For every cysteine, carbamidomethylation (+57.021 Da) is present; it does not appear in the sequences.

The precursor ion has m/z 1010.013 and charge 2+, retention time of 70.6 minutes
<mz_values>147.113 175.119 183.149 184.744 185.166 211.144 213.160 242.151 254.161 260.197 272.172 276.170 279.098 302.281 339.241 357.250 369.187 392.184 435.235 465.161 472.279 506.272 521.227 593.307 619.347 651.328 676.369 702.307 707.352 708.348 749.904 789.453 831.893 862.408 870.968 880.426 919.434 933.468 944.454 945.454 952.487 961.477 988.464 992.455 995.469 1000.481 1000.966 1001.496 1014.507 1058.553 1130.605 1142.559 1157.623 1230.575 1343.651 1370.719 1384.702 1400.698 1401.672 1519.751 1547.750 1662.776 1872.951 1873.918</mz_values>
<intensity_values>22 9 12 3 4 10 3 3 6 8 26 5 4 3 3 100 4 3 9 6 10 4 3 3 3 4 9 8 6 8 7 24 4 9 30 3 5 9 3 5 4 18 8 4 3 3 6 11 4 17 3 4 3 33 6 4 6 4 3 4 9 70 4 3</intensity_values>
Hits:
1. YDIEQGRVPGDIGFDPLK (confidence 0.99)
Calculated mass: 2018.0109 Da
Explained intensity: 70%
Bonds covered: 12 of 17
Protein: Light harvesting complex protein (LHCP33, D8LKC5)
Measured neutral mass: 2018.011 Da
Residues the ladder does not order: Y1-D2, Q5-R7, P9-D11
Identified fragments: 357.25 -> y3 | 1662.78 -> b15 | 1230.58 -> b11 | 870.97 -> y16(2+) | 789.45 -> y7 | 147.11 -> y1 | 961.48 -> b8 | 1058.55 -> y10 | 183.15 -> PL-28 internal | 1001.50 -> precursor-17(2+) | 472.28 -> y4 | 211.14 -> PL internal | 1547.75 -> b14 | 862.41 -> b7 | 676.37 -> y6 | 260.20 -> y2 | 749.90 -> y14(2+) | 1343.65 -> b12 | 1400.70 -> b13 | 831.89 -> b15(2+) | 279.10 -> b2 | 1519.75 -> a14 | 880.43 -> b16(2+) | 521.23 -> b4 | 339.24 -> y3-18 | 1157.62 -> y11 | 392.18 -> b3 | 944.45 -> b8-17 | 619.35 -> y5

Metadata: The sample material stems from Ectocarpus siliculosus. Sample details: strain: Ec32; material: histones from isolated nuclei; extract: acid-extracted histones, SDS-PAGE gel band, protease digest. Enzymatic digestion was performed using trypsin. Run on Q Exactive HF-X, fragmented with HCD.